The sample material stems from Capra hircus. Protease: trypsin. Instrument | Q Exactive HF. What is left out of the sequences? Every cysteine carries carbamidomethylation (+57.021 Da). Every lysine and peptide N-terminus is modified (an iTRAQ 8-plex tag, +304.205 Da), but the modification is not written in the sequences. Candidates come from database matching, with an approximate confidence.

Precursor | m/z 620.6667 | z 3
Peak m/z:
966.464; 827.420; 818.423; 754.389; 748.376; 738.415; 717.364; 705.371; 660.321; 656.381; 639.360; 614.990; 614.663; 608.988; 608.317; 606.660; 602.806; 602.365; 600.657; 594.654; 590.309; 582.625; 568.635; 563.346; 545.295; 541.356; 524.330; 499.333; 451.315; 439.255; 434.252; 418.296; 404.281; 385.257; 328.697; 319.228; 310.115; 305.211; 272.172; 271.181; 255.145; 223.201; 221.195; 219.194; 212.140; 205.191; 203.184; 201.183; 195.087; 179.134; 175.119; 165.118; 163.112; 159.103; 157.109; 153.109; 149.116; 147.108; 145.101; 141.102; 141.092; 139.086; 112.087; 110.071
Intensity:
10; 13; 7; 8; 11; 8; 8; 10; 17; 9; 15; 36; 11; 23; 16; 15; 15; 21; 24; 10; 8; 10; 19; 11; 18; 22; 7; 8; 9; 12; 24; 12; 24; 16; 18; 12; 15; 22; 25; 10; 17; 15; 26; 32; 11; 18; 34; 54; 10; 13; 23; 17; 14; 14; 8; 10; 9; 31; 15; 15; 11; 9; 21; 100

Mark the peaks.
175.119: y1 +R
272.172: y2 +P
385.257: y3 +I
541.356: y4 +R
271.181: y4++
656.381: y5 +D
328.697: y5++
434.252: b1 +E
608.317: b3 +SS
439.255: b5++ +LR
545.295: b7++ +PD
602.806: b8++ +D
660.321: b9++ +D
157.109: y1-H2O
255.145: y2-NH3
524.330: y4-NH3
639.360: y5-NH3
754.389: y6-NH3
966.464: y8-NH3
590.309: b3-H2O
614.663: prec-H2O+++
614.990: prec-NH3+++
112.087: Imm-R-NH3
305.211: whole tag

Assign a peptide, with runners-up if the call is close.
ESSLRPDDDRIPR (99%)